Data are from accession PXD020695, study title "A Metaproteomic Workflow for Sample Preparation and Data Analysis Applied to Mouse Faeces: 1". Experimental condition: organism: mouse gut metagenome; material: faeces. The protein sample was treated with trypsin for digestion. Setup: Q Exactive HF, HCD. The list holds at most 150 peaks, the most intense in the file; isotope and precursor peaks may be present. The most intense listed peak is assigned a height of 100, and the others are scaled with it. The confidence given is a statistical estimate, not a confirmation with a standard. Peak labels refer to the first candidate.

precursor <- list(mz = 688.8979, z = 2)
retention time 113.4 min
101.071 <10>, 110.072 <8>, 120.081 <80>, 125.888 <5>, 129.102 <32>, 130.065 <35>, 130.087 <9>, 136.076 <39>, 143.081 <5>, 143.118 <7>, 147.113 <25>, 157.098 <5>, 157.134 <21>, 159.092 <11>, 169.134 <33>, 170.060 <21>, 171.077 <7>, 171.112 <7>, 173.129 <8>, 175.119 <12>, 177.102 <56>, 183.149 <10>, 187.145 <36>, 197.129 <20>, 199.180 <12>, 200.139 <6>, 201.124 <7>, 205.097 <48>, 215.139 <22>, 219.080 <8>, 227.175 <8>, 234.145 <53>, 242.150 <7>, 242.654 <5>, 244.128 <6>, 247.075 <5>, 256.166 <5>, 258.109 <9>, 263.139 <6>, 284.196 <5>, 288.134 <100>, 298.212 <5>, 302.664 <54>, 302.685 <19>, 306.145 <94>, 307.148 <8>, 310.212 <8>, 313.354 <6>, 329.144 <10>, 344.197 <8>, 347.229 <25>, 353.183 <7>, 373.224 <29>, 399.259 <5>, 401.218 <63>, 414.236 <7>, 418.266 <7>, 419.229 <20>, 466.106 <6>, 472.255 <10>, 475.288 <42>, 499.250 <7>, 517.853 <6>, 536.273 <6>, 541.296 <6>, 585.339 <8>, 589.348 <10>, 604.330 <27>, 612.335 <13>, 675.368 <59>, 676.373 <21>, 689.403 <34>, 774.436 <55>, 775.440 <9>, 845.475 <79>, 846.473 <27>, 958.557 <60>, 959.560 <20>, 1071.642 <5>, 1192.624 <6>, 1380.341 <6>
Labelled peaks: 147.113 y1 | 234.145 y2 | 347.229 y3 | 418.266 y4 | 475.288 y5 | 604.330 y6 | 675.368 y7 | 774.436 y8 | 845.475 y9 | 958.557 y10 | 1071.642 y11 | 205.097 b2 | 306.145 b3 | 419.229 b4 | 129.102 y1-H2O | 130.087 y1-NH3 | 414.236 y9-H2O²⁺ | 288.134 b3-H2O | 401.218 b4-H2O | 585.339 b6-H2O | 177.102 a2 | 143.118 internal AV-CO | 171.112 internal AV | 173.129 internal IS-CO | 187.145 internal TI-CO | 197.129 internal TI-H2O | 199.180 internal IL-CO | 201.124 internal IS | 215.139 internal TI | 227.175 internal IL | 242.150 internal AVA | 258.109 internal AEG | 284.196 internal LAV | 298.212 internal ILA | 329.144 internal AEGA | 399.259 internal TILA | 120.081 F immonium | 307.148 b3 iso1 | 676.373 y7 iso1 | 775.440 y8 iso1 | 846.473 y9 iso1 | 959.560 y10 iso1
Peptide: GFTILAVAEGAISK
Probability correct: 0.99
Alternatives: n/a
Elemental formula: C63H105N15O19 | Theoretical neutral mass: 1375.7711 Da | Error: +7.4 ppm | Intensity explained: 71% | Bond coverage: 12 of 13 | Stretches of unproven order: G1-F2